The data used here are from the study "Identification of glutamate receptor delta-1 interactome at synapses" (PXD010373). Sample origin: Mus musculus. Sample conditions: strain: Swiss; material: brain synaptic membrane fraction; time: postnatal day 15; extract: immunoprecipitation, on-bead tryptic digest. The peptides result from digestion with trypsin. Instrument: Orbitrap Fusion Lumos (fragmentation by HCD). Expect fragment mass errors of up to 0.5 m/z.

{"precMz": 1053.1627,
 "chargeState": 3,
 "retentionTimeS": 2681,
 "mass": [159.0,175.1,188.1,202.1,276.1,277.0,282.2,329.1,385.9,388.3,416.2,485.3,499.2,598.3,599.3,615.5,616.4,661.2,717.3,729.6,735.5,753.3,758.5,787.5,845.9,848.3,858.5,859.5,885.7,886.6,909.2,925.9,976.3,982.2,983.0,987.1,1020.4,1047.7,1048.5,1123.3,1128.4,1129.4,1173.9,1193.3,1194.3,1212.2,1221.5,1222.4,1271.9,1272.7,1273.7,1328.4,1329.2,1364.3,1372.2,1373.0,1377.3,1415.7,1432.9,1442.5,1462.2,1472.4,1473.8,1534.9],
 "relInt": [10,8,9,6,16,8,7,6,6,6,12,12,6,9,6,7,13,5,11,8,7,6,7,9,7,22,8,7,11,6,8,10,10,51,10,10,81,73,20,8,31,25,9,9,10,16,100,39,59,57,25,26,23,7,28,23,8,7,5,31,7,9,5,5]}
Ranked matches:
* VDNSSLTGESEPQTRSPEFTHENPLETR, probability 0.99
Chemical formula: C131H205N39O52 | Calculated monoisotopic mass: 3156.4596 Da | Error: +2.1 ppm | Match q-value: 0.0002 | From protein: Sodium/potassium-transporting ATPase subunit alpha-2 (Atp1a2, Q6PIE5) | Organism: Mus musculus | Observed mass: 3156.466 Da | Order not fixed by the main ion series: V1-D2, G8-E9, S10-S16, P17-H21, P24-L25
Peak assignments:
175.1 → y1
276.1 → y2
329.1 → b3
416.2 → b4
485.3 → b5-H2O
598.3 → b6-H2O or y5-NH3
615.5 → y5
616.4 → b6
717.3 → b7
729.6 → y6
735.5 → y12++
858.5 → y7
982.2 → y26+++
1020.4 → y17++ or y27+++
1128.4 → y19++
1212.2 → y21-H2O++
1221.5 → y21++
1271.9 → y22++ or b23++
1328.4 → y23++
1377.3 → b25++
1432.9 → b26-H2O++
1472.4 → y26++